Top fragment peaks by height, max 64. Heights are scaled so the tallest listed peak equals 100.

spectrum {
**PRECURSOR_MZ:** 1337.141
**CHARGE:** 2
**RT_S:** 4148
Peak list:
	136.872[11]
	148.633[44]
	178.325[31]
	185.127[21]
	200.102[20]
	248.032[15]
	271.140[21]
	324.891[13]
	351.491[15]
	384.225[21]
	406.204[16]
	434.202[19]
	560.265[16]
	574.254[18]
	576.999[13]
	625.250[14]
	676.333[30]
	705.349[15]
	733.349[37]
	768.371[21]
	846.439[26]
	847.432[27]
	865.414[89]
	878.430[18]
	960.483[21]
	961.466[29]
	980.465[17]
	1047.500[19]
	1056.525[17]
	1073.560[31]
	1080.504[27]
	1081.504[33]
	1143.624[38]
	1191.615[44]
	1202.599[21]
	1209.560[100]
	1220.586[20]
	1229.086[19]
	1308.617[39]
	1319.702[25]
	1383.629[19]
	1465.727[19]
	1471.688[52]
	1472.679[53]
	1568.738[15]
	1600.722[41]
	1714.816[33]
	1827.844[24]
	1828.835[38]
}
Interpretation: IAAQYEGLNLEYVETNPHAEGGVGAA
Confidence: 99%
PTMs: none
Formula: C117H177N31O41
Bond coverage: 14 of 25
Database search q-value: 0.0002
Order not shown by the fragments: I1-A2, A3-Q4, Y5-E6, T15-N16, H18-A19, E20-A26
Marked peaks: y7 = 560.265 | y9 = 768.371 | y10 = 865.414 | y12 = 1080.504 | y13 = 1209.560 | y14 = 1308.617 | y15 = 1471.688 | y16 = 1600.722 | y18 = 1827.844 | b2 = 185.127 | b4 = 384.225 | b6 = 676.333 | b7 = 733.349 | b8 = 846.439 | b9 = 960.483 | b10 = 1073.560 | b11 = 1202.599 | y3-H2O = 200.102 | y11-H2O = 961.466 | b10-NH3 = 1056.525 | int. AAQ = 271.140 | int. AAQY = 434.202 | y12 M+1 = 1081.504 | y18 M+1 = 1828.835

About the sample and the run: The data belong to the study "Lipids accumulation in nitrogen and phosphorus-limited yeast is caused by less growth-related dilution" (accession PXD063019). Organisms in this study: Yarrowia lipolytica and Rhodotorula toruloides. Experimental condition: strain: IFO0880; material: cells; method: label-free data-dependent acquisition, Orbitrap Fusion Lumos. The digestion used trypsin. Fragmentation = HCD.